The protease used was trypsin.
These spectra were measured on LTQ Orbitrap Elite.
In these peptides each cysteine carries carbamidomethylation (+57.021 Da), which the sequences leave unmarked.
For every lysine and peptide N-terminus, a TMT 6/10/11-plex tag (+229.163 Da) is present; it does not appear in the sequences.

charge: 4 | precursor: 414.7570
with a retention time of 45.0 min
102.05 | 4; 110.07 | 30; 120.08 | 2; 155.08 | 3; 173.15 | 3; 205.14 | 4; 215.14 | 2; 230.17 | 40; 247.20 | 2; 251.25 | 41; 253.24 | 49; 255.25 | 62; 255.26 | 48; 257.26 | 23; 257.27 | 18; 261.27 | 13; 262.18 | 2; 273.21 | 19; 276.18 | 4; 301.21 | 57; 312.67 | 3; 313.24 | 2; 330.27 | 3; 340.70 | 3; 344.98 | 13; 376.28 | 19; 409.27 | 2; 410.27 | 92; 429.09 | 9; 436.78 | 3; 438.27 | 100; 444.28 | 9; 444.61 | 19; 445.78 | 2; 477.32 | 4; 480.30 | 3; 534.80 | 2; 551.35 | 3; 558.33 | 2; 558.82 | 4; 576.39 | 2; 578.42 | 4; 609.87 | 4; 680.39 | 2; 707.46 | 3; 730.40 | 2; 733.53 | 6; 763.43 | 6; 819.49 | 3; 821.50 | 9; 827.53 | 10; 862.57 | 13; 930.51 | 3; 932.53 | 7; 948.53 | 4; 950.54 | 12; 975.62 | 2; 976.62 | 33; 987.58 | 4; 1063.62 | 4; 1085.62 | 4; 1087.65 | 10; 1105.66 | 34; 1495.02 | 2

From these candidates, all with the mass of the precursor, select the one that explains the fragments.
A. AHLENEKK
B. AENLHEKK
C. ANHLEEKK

Final answer: A, AHLENEKK. Matched b and y ions by option: 12 for A, 4 for B and 4 for C.

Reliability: 0.99
Fragment matches:
* 438.27 = b2
* 410.27 = a2
* 301.21 = b1
* 230.17 = whole tag
* 1105.66 = y5
* 976.62 = y4
* 110.07 = immonium H
* 376.28 = y1
* 273.21 = a1
* 862.57 = y3
* 1087.65 = y5-H2O
* 733.53 = y2
* 102.05 = immonium E
* 276.18 = b3^2+
* 609.87 = y6^2+
* 480.30 = y4-NH3^2+
* 551.35 = b3
* 340.70 = b4^2+
* 680.39 = b4
* 730.40 = internal ENEK